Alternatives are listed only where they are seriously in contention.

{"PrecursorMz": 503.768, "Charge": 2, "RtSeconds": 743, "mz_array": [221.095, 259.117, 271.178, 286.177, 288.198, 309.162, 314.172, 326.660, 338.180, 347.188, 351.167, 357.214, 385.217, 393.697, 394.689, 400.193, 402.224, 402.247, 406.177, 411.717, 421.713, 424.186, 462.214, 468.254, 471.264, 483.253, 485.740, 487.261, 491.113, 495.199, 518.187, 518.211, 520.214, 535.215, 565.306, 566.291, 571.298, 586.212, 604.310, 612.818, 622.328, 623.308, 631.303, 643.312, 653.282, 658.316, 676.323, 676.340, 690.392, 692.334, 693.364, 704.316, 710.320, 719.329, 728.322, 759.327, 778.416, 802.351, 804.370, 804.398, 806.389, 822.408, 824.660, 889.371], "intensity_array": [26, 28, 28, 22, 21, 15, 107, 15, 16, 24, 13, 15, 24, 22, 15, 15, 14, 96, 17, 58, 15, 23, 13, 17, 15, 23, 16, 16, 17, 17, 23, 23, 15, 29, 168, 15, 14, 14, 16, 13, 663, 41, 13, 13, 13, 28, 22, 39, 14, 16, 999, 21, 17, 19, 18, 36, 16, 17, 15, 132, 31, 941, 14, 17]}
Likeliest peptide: ALEAGYNIR
Chance of being right: 0.99
Calculated mass: 1005.5243 Da
Matched intensity: 79%
Backbone bonds with an ion: 7 of 8
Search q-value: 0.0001
Source protein: Glycine dehydrogenase (decarboxylating) (gcvP, B2UNH4)
Residues: 400-408
Neutral mass: 1005.521 Da
Order taken from the database: I8-R9
Marked peaks: [(271.178, "y2-17"), (286.177, "a3"), (288.198, "y2"), (314.172, "b3"), (347.188, "y6^2"), (385.217, "y3-17"), (402.247, "y3"), (411.717, "y7^2"), (468.254, "y8^2"), (565.306, "y4"), (622.328, "y5"), (676.340, "y6-17"), (693.364, "y6"), (719.329, "b7"), (804.398, "y7-18"), (822.408, "y7")]

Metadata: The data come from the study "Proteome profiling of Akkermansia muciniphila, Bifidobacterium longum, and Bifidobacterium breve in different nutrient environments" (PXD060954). The sample was prepared from Akkermansia muciniphila ATCC BAA-835. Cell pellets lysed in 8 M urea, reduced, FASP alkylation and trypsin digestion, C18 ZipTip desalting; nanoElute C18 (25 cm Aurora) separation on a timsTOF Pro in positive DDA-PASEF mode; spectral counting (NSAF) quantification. Recorded for this sample: strain: ATCC BAA-835; treatment: monoculture; medium: BHI base medium; material: cell pellet; time: 24 h. Digestion of the proteins employed trypsin. Acquisition was done on timsTOF Pro.